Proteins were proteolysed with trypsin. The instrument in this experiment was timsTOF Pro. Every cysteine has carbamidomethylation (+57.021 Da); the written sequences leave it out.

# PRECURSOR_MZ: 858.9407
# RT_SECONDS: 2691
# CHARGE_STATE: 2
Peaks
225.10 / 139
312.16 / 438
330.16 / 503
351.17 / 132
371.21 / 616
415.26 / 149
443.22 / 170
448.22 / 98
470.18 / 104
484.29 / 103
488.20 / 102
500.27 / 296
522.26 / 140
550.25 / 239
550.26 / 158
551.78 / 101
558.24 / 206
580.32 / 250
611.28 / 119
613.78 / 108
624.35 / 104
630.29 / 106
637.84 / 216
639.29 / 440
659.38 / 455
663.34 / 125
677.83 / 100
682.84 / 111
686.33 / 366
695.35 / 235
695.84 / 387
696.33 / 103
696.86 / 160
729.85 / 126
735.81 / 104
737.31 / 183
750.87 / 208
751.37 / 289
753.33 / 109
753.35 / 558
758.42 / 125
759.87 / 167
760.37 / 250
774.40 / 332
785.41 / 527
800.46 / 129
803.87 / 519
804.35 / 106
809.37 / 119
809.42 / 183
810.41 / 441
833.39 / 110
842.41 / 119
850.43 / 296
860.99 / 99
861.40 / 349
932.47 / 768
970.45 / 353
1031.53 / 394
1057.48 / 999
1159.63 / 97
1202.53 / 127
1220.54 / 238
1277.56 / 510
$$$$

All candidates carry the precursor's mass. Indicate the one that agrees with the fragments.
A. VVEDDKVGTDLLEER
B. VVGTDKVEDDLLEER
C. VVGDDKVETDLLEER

A, VVEDDKVGTDLLEER.

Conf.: 0.99
Fragment annotation: internal TDL-H2O (312.16), internal TDL (330.16), b4 (443.22), b5 (558.24), y10(2+) (580.32), y11(2+) (637.84), y5 (659.38), b6 (686.33), y12(2+) (695.35), y13-H2O(2+) (750.87), y13-NH3(2+) (751.37), y13(2+) (759.87), y13(2+) M+1 (760.37), y6 (774.40), b7 (785.41), y14(2+) (809.42), b8 (842.41), precursor-NH3(2+) (850.43), y8 (932.47), y9 (1031.53), y10 (1159.63)